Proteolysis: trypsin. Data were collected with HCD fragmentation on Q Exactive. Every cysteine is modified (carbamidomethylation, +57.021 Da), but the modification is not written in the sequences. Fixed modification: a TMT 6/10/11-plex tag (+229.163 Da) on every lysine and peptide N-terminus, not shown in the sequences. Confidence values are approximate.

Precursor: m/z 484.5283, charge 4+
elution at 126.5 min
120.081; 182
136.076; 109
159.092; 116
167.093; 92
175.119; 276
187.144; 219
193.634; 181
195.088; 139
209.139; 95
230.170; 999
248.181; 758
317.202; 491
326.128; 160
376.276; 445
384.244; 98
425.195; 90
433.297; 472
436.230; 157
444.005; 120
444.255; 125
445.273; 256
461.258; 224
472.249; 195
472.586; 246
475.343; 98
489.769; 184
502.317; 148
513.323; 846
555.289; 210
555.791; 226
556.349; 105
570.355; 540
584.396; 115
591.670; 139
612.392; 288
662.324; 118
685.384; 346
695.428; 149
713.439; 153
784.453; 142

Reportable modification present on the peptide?
Modifications to report: none.

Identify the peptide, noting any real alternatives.
SPVVTIMGHVDHGK, 0.99

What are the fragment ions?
{"y1": 376.28, "y2": 433.30, "y3": 570.36, "y4": 685.38, "y5": 784.45, "y6(2+)": 461.26, "y7(2+)": 489.77, "y8(2+)": 555.29, "b1": 317.20, "b3": 513.32, "b4": 612.39, "b5": 713.44, "b5-18": 695.43, "a4": 584.40, "internal-GH-28": 167.09, "internal-GH": 195.09, "internal-MGH": 326.13, "internal-MGHV": 425.20, "tag ion": 230.17, "y8(2+) iso1": 555.79}

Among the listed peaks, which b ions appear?
b1, b3, b4 and b5.